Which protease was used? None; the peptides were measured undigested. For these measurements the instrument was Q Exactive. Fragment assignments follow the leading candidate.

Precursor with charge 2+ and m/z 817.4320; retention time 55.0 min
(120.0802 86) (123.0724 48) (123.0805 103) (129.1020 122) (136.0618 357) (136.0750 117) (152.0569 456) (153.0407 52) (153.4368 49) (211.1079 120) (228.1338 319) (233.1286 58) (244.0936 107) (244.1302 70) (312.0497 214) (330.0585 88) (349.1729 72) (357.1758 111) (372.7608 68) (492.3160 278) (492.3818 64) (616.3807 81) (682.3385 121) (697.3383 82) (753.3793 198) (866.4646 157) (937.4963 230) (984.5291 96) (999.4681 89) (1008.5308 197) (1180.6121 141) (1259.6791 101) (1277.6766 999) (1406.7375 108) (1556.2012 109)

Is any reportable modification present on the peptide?
No, none.

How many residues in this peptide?
Residue count: 16.

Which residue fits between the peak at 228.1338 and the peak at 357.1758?
The separation is 129.0420, consistent with glutamate (E) at residue mass 129.0426.

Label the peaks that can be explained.
349.17  y3 +DKS
682.34  y6 +YGL
753.38  y7 +A
866.46  y8 +L
937.50  y9 +A
1008.53  y10 +A
1180.61  y12 +TA
1277.68  y13 +P
1406.74  y14 +E
228.13  b2 +IN
357.18  b3 +E
697.34  b7
1259.68  y13-H2O
211.11  b2-NH3
244.09  int NE
244.13  int DK
136.08  imm Y

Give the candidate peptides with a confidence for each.
- INEPTAAALAYGLDKS (almost certain)

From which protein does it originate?
Stress-70 protein, mitochondrial (HSPA9, P38646), residues 220 to 235.

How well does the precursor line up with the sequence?
The calculated value is m/z 817.4252, and the resulting error is +8.3 ppm.